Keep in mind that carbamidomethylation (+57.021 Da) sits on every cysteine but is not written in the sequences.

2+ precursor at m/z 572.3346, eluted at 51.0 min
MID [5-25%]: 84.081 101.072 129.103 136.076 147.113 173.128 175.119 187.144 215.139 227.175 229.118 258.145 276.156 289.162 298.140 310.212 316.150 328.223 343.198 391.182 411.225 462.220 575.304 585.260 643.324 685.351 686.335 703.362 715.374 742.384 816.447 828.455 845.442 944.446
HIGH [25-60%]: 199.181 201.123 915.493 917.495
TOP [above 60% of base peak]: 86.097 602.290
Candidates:
- LLTLQLADEK [very high, 99%]
Order not fixed by the main ion series: none
Assigned peaks:
- 147.113: y1 +K
- 276.156: y2 +E
- 391.182: y3 +D
- 462.220: y4 +A
- 575.304: y5 +L
- 703.362: y6 +Q
- 816.447: y7 +L
- 917.495: y8 +T
- 227.175: b2 +LL
- 328.223: b3 +T
- 129.103: y1-H2O
- 258.145: y2-H2O
- 685.351: y6-H2O
- 686.335: y6-NH3
- 310.212: b3-H2O
- 199.181: a2
- 187.144: internal LT-CO
- 215.139: internal LT
- 343.198: internal TLQ
- 84.081: imm K-NH3
- 86.097: imm L/I
- 101.072: imm Q
Another precursor seems to contribute: DISLLPSENR (2+, m/z 572.30): y1 175.119, b2 229.118, y2 289.162, b3 316.150, y5 602.290, y6 715.374, y7 828.455, y8 915.493

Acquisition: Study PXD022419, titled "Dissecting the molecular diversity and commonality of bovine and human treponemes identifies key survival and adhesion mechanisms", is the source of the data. Conditions of this sample: organism: Treponema phagedenis; material: cell pellet. Proteins were cut into peptides with trypsin. The mass spectrometer was Q Exactive.